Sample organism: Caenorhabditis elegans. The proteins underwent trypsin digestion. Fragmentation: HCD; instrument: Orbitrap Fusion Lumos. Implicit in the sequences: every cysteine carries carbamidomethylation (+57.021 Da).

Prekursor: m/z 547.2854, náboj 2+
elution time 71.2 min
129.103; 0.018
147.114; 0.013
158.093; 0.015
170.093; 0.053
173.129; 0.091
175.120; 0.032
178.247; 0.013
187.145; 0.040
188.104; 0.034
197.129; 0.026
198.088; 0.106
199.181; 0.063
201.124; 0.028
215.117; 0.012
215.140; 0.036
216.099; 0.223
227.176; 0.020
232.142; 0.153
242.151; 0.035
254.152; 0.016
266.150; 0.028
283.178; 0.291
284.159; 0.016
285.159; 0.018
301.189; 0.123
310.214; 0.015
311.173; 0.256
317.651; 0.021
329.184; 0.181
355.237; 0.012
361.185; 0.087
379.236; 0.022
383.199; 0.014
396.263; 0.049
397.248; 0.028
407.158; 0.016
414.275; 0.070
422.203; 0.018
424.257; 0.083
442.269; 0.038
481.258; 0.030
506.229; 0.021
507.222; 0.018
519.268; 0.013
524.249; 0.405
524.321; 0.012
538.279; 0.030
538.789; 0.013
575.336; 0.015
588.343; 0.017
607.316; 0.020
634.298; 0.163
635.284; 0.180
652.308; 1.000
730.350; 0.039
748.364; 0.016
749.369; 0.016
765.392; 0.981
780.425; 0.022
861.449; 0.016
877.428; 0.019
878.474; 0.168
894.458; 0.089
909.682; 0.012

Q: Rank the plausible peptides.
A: {"GGTLIQYEGR": "99%"}

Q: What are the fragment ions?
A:
- y1-17, 158.093
- y1, 175.120
- int. TL-28, 187.145
- a3, 188.104
- int. TL-18, 197.129
- b3-18, 198.088
- int. LI-28, 199.181
- y2-17, 215.117
- int. TL, 215.140
- b3, 216.099
- int. LI, 227.176
- y2, 232.142
- int. IQ, 242.151
- a4, 301.189
- b4-18, 311.173
- y5-18^2, 317.651
- b4, 329.184
- int. LIQ, 355.237
- y3, 361.185
- y6^2, 383.199
- a5, 414.275
- b5-18, 424.257
- b5, 442.269
- y8-18^2, 481.258
- y4-17, 507.222
- y4, 524.249
- parent-18^2, 538.279
- y5-18, 634.298
- y5-17, 635.284
- y5, 652.308
- y6-17, 748.364
- y6, 765.392
- y7-17, 861.449
- y7, 878.474

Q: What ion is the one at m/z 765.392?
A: Peak at m/z 765.392, assigned y6: the last 6 residues (IQYEGR), charge 1+.

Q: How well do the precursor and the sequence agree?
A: Against the calculated m/z of 547.2855, the error is -0.1 ppm.

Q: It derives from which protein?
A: UTP--glucose-1-phosphate uridylyltransferase (rml-1, Q9XUS5), residues 306 to 315.

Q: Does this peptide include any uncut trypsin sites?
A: Missed cleavages: none.